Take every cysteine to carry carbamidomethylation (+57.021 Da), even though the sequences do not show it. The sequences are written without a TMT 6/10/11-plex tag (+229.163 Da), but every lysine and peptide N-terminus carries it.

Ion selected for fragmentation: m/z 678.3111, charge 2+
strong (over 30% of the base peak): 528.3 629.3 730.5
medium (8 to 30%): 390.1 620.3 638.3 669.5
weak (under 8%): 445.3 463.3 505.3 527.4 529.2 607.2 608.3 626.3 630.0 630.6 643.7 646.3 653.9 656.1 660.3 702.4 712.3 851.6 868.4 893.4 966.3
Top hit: SQT(+79.97)PQDTNR
Probability correct: 98%
Not ruled out: nothing close
Calculated monoisotopic mass: 1354.6081 Da
Error: -0.3 ppm
Share of listed intensity explained: 82%
Bonds covered: 3 of 8
Protein: BCL2/adenovirus E1B 19 kDa protein-interacting protein 3 (Bnip3, O55003)
Taxon: Mus musculus
Observed mass: 1354.608 Da
Fragment matches: {"390.1": "y3", "505.3": "y4", "528.3": "b3-H3PO4", "529.2": "b3-H3PO4 isotope", "629.3": "parent-H3PO4 2+", "669.5": "parent-H2O 2+", "712.3": "y6-H2O", "730.5": "y6", "851.6": "b5", "868.4": "b6-H3PO4", "966.3": "b6"}

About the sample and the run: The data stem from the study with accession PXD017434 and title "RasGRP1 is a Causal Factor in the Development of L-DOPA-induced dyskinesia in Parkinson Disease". The biological source of the sample is Mus musculus. Experimental condition: material: striatum; treatment: L-DOPA; extract: phosphopeptide enrichment (Fe-NTA). The proteins were cleaved with trypsin. Spectra were recorded on Orbitrap Fusion using CID fragmentation. The fragment scans are low resolution (about ±0.5 m/z).